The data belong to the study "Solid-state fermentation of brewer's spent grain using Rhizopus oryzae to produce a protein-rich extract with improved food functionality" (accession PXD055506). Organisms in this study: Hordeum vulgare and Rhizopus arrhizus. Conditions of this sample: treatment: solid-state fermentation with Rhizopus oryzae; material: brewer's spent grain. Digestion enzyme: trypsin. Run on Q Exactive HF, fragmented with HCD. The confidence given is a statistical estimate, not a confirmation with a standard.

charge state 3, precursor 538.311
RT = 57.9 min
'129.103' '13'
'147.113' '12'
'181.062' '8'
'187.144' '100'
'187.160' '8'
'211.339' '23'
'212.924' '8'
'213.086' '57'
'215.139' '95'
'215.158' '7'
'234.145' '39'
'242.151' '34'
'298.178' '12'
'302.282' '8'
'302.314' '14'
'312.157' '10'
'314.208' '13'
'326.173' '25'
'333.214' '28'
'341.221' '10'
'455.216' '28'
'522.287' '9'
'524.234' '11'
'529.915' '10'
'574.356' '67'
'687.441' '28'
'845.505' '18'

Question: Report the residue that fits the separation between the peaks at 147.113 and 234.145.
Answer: Here the gap is 87.032, a match for serine (S) with its residue mass of 87.032.

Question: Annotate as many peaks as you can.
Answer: a2+ at 187.14; b2+ at 215.14; y6+ at 574.36; internal PD at 213.09; y2+ at 234.15; internal ALG at 242.15; y3+ at 333.21; y7+ at 687.44; internal PDIE at 455.22; internal PDI at 326.17; y9+ at 845.51; b3+ at 314.21; y1-H2O+ at 129.10; y1+ at 147.11; internal VPD at 312.16; internal GAIV at 341.22

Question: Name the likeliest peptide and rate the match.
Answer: TLVPDIESALGAIVSK, firm, 99%